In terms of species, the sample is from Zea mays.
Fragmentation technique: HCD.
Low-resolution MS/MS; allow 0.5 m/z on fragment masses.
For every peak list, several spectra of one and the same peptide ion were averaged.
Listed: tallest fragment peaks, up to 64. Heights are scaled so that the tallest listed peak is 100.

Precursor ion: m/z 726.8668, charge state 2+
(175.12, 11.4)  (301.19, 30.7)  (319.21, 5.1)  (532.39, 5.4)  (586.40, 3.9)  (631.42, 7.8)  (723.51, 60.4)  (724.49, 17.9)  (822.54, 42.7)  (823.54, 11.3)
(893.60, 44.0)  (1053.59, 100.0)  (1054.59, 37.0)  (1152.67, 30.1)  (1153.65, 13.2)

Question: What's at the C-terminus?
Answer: That is arginine (R).

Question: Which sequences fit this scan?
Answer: ATGAVC(+57.02)AVIGSFSGR
Assignment confidence: 99%

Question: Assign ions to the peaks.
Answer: 175.12 y1+ | 301.19 b4+ | 319.21 y3+ | 532.39 a6+ | 631.42 b7+ | 723.51 y7+ | 724.49 y7+ M+1 | 822.54 y8+ | 823.54 y8+ M+1 | 893.60 y9+ | 1053.59 y10+ | 1054.59 y10+ M+1 | 1152.67 y11+ | 1153.65 y11+ M+1

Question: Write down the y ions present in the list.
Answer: y1, y3, y7, y8, y9, y10 and y11.

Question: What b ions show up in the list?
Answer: b4 and b7.

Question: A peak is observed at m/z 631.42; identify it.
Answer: The m/z 631.42 peak is b7+, meaning the first 7 residues (ATGAVCA), charge 1+.